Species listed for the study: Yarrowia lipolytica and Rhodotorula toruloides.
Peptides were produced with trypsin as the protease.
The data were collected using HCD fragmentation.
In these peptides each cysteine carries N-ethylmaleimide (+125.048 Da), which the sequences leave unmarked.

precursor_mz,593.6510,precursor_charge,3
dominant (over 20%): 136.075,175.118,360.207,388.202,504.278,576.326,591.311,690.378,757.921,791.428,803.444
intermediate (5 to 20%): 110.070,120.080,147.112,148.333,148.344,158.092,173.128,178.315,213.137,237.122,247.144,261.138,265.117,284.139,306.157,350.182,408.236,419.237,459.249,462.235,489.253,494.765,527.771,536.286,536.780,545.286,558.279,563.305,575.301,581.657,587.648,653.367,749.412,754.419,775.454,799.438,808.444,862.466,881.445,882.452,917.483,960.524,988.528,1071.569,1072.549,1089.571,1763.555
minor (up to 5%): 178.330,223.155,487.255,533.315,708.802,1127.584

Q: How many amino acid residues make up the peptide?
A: 16 amino acid residues.

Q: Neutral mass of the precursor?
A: That works out to 1777.931 Da: (m/z − 1.00728) × 3.

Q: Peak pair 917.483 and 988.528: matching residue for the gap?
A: The observed gap, 71.045, agrees with the residue mass of alanine (A), 71.037.

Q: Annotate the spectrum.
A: [(175.118, "y1"), (504.278, "y4"), (591.311, "y5"), (690.378, "y6"), (791.428, "y7"), (862.466, "y8"), (757.921, "y14²⁺"), (808.444, "y15²⁺"), (265.117, "b2"), (803.444, "b7"), (917.483, "b8"), (459.249, "b8²⁺"), (988.528, "b9"), (494.765, "b9²⁺"), (1089.571, "b10"), (545.286, "b10²⁺"), (158.092, "y1-NH3"), (487.255, "y4-NH3"), (749.412, "y14-NH3²⁺"), (799.438, "y15-H2O²⁺"), (1071.569, "b10-H2O"), (1072.549, "b10-NH3"), (536.286, "b10-H2O²⁺"), (536.780, "b10-NH3²⁺"), (237.122, "a2"), (960.524, "a9"), (587.648, "parent-H2O³⁺"), (136.075, "imm Y")]

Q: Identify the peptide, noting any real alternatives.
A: YTARPTLNATVSSLER [99%]

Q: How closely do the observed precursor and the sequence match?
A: By calculation the m/z is 593.6514, which means an error of -0.6 ppm.

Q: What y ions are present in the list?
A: y1, y4, y5, y6, y7, y8, y14 and y15.

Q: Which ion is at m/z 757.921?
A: The ion at m/z 757.921 is y14²⁺, corresponding to the last 14 residues (ARPTLNATVSSLER), charge 2+.

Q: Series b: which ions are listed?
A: b2, b7, b8, b9 and b10.